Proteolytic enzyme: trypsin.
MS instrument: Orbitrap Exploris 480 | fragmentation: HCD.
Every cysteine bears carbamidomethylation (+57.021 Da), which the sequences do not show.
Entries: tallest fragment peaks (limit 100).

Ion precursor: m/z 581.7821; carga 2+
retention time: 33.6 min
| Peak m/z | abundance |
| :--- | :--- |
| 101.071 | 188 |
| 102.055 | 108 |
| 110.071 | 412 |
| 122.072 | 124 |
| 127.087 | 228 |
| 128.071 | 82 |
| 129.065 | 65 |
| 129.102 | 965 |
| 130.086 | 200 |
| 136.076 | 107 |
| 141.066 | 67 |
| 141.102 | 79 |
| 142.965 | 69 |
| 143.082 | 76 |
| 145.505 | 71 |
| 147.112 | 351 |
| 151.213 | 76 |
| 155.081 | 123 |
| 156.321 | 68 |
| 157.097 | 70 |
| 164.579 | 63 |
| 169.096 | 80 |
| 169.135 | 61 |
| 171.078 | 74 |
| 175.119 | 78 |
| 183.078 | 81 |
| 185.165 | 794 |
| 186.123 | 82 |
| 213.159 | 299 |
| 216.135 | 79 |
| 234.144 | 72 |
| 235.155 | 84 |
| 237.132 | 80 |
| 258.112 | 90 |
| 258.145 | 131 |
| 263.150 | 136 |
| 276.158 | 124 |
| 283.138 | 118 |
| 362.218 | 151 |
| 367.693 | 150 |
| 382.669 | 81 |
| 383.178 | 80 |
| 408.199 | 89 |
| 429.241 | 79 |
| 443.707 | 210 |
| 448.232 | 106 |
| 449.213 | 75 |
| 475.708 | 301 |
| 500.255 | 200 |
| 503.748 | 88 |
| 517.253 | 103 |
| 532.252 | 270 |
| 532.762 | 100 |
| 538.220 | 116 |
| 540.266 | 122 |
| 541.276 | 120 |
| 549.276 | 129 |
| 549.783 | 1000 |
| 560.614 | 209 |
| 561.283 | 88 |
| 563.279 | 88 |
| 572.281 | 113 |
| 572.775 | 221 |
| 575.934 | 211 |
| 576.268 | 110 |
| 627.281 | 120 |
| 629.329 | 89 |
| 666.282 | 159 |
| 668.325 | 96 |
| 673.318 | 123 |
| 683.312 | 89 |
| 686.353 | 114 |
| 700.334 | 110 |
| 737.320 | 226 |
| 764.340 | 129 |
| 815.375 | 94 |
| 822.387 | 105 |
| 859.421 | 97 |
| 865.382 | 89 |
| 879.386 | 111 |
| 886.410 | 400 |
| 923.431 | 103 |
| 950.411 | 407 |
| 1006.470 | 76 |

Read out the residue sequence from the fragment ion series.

The precursor is at m/z 581.7821, its charge is 2+, and its neutral mass is 1161.550 Da.

y-ion ladder, read starting at the C-terminus, from H2O plus a proton (19.018):
y1 147.112: +128.094 = K
y2 234.144: +87.032 = S
y ion 627.281: +393.137 = an unread stretch
y ion 764.340: +137.059 = H
y ion 879.386: +115.046 = D
y ion 950.411: +71.025 = A
Beyond the last y ion, up to the whole peptide (MH+): 212.15 = a gap that could be L/I + V

b series, reading in from the N-terminus, initial value a proton (1.007):
b2 213.159: +212.152 = a gap that could be L/I + V
b ion 683.312: +470.153 = an unread stretch

b 683.312 plus y 627.281 differs from the neutral mass plus two protons by 147.03 = M(+15.99)
b 683.312 plus y 234.144 differs from the neutral mass plus two protons by 246.11 = a gap that could be M(+15.99) + V

Result: [gap 212.152]ADHM(ox)[gap 246.11]SK, incomplete where a mass is shown.

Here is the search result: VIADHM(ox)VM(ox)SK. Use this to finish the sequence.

- VI: calculated 212.152, observed 212.152
- VM(ox): calculated 246.104, observed 246.11
The whole peptide comes to 1161.552 Da, against 1161.550 measured.

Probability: 99%
Labelled peaks: H immonium at 110.071, y1-H2O at 129.102, y1-NH3 at 130.086, y1 at 147.112, a2 at 185.165, b2 at 213.159, y2-H2O at 216.135, y2 at 234.144, y6²⁺ at 382.669, y8-CH4SO²⁺ at 443.707, y8²⁺ at 475.708, y9²⁺ at 532.252, p-CH4SO²⁺ at 549.783, p-H2O²⁺ at 572.775, y5 at 627.281, b6 at 683.312, y6 at 764.340, y7-CH4SO at 815.375, y7 at 879.386, y8-CH4SO at 886.410, y8 at 950.411